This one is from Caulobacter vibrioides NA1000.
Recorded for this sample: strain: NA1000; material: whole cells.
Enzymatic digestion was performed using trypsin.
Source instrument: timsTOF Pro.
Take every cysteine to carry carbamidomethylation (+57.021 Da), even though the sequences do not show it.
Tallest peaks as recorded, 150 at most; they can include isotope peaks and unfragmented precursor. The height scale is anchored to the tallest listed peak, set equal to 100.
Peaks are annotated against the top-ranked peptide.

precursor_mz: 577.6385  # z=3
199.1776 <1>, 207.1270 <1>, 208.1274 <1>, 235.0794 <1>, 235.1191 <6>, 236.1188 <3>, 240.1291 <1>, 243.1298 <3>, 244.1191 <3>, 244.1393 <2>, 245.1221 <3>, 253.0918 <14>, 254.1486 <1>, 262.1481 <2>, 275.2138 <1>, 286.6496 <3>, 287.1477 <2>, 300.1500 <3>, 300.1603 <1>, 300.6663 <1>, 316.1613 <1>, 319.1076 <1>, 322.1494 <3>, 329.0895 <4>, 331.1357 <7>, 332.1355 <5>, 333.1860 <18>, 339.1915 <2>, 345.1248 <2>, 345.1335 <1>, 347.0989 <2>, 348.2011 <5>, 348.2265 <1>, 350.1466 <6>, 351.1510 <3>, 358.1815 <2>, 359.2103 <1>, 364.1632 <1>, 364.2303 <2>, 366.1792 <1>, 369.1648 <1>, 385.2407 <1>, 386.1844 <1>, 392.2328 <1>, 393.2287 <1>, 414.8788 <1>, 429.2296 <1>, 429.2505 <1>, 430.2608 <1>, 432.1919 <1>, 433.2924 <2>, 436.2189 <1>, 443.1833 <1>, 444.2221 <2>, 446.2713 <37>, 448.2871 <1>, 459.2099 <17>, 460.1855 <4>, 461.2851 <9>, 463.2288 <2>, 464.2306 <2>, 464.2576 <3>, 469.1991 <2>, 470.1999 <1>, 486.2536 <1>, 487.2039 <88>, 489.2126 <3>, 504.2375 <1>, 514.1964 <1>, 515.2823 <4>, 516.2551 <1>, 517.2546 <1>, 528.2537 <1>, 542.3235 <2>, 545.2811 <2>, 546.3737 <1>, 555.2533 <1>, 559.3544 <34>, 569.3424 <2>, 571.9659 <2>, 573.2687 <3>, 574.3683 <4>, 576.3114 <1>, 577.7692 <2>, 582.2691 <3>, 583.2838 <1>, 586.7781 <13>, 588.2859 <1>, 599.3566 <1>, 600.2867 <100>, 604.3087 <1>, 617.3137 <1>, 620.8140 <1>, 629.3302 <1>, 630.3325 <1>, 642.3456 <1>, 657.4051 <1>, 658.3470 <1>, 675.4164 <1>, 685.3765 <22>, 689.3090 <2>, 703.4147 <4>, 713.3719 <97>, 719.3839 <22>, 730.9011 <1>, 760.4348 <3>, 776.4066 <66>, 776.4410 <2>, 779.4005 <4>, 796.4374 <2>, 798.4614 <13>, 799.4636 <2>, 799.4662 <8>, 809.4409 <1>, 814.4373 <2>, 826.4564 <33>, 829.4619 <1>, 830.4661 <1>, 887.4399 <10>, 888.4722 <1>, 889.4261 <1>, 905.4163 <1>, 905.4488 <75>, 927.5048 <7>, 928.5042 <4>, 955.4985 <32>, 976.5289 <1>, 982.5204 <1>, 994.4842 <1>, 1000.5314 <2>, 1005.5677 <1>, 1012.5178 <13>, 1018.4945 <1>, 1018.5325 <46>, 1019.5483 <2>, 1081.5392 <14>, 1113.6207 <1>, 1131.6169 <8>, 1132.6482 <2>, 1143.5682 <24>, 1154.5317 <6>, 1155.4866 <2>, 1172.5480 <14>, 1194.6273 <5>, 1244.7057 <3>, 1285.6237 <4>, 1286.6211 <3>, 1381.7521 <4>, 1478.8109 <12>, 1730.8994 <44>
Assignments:
| m/z | ion |
|---|---|
| 600.2867 | b5 |
| 713.3719 | b6 |
| 487.2039 | b4 |
| 905.4488 | y8 |
| 776.4066 | y7 |
| 1018.5325 | y9 |
| 1730.8994 | prec |
| 446.2713 | y4 |
| 559.3544 | y5 |
| 826.4564 | b7 |
| 955.4985 | b8 |
| 685.3765 | a6 |
| 719.3839 | y6 |
| 333.1860 | y3 |
| 459.2099 | a4 |
| 253.0918 | b2 |
| 1172.5480 | b10 |
| 586.7781 | b10++ |
| 1012.5178 | b9 |
| 798.4614 | a7 |
| 1478.8109 | y13 |
| 887.4399 | y8-H2O |
| 461.2851 | internal-PHLL |
| 1131.6169 | y10 |
| 799.4662 | a7 isotope |
| 927.5048 | a8 |
| 235.1191 | internal-PH |
| 1154.5317 | b10-H2O |
| 350.1466 | b3 |
| 348.2011 | internal-PHL |
| 460.1855 | internal-IEGC |
| 329.0895 | internal-EGC-H2O |
| 1285.6237 | b11 |
| 1381.7521 | y12 |
| 574.3683 | internal-PHLLI |
| 928.5042 | a8 isotope |
| 703.4147 | internal-PHLLIE |
| 1286.6211 | b11 isotope |
| 322.1494 | a3 |
| 1244.7057 | y11 |
| 444.2221 | y8-H2O++ |
| 1000.5314 | y9-H2O |
| 244.1393 | y2-H2O |
| 364.2303 | internal-HLL |
| 463.2288 | internal-DPHL |
| 542.3235 | y5-NH3 |
| 799.4636 | a7 isotope |
| 347.0989 | internal-EGC |
| 262.1481 | y2 |
| 571.9659 | prec-NH3+++ |
| 730.9011 | y13-H2O++ |
| 316.1613 | y3-NH3 |
| 235.0794 | b2-H2O |
| 385.2407 | internal-LIAS |
Candidate sequences:
  HDPHLLIEGCLIASR - 99%
Chemical formula: C75H123N23O22S
Calculated monoisotopic mass: 1729.8934 Da
Backbone bonds with an ion: 12 of 14
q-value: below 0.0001
Neutral mass: 1729.894 Da
Residues the ladder does not order: H1-D2, S14-R15